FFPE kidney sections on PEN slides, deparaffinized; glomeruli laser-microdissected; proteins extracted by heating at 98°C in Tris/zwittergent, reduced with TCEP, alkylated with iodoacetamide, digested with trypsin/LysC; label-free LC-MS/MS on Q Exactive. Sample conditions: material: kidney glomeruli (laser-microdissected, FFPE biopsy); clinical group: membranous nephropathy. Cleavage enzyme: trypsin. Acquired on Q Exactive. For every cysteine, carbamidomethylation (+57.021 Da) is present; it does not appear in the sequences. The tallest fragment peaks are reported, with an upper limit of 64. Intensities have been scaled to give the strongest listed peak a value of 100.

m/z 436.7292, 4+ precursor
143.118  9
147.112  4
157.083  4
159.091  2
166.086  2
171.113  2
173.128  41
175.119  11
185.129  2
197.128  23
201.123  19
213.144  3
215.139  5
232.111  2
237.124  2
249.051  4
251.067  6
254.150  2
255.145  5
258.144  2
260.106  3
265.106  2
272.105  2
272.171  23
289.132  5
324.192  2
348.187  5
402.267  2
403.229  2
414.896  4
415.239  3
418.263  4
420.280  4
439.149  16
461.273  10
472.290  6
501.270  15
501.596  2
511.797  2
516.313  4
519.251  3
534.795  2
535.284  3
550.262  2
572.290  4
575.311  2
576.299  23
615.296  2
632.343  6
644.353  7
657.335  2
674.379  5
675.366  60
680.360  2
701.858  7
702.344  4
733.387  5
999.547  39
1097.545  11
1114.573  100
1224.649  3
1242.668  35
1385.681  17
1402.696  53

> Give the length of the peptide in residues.
Its length is 14 residues.

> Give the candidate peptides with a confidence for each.
EIVCKDGRWQSLPR, 99%

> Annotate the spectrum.
  175.119 y1 +R
  272.171 y2 +P
  472.290 y4 +SL
  999.547 y8
  1114.573 y9 +D
  1242.668 y10 +K
  414.896 y10+++
  1402.696 y11 +C
  701.858 y11++
  255.145 y2-NH3
  1097.545 y9-NH3
  1224.649 y10-H2O
  1385.681 y11-NH3
  324.192 b3-H2O
  215.139 a2
  173.128 int(SL-CO)
  201.123 int(SL)
  232.111 int(VC-CO)
  260.106 int(VC)
  289.132 int(CK)
  159.091 Imm-W